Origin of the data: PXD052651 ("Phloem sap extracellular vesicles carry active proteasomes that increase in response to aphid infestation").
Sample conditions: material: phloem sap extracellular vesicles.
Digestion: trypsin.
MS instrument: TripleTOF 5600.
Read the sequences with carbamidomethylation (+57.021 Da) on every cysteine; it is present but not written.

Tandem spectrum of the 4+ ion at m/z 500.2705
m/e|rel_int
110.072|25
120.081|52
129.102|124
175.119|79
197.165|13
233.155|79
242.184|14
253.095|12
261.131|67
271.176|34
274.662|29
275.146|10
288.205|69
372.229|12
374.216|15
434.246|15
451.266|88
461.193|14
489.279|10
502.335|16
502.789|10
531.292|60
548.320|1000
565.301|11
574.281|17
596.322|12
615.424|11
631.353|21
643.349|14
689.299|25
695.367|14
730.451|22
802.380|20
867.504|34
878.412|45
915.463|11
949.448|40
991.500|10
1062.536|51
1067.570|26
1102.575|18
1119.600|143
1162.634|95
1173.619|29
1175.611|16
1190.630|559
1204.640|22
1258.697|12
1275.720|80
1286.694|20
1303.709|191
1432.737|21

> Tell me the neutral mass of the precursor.
1997.053 Da, which is the difference m/z − 1.00728 multiplied by 4.

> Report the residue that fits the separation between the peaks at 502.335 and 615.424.
Gap: 113.089 | Match: leucine or isoleucine (L/I) | Residue mass: 113.084

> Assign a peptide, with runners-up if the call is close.
1. KLFILDHHDALM[Oxidation]PYLR	99%

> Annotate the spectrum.
110.072: immonium H, 120.081: immonium F, 175.119: y1+, 242.184: b2+, 253.095: internal-DH, 271.176: y2-NH3+, 274.662: y4++, 288.205: y2+, 372.229: b3-NH3+, 434.246: y3-NH3+, 451.266: y3+, 502.335: b4+, 502.789: b8++, 531.292: y4-NH3+, 548.320: y4+, 615.424: b5+, 631.353: y5-CH4SO+, 643.349: b11-H2O++, 695.367: y5+, 730.451: b6+, 867.504: b7+, 1102.575: b9-NH3+, 1119.600: b9+, 1162.634: a10+, 1173.619: b10-NH3+, 1190.630: b10+, 1275.720: a11+, 1286.694: b11-NH3+, 1303.709: b11+, 1432.737: b12-H2O+

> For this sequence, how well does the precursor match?
The error is -1.4 ppm, given a calculated m/z of 500.2712.

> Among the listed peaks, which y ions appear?
y1, y2, y3, y4 and y5.

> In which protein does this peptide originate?
Lipoxygenase (E6C27_scaffold385G00600, A0A5A7U185), residues 445 to 460 (not unique: other genes encoding it, 3).

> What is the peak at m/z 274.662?
The peak at m/z 274.662 comes from y4++, that is, the last 4 residues (PYLR), charge 2+.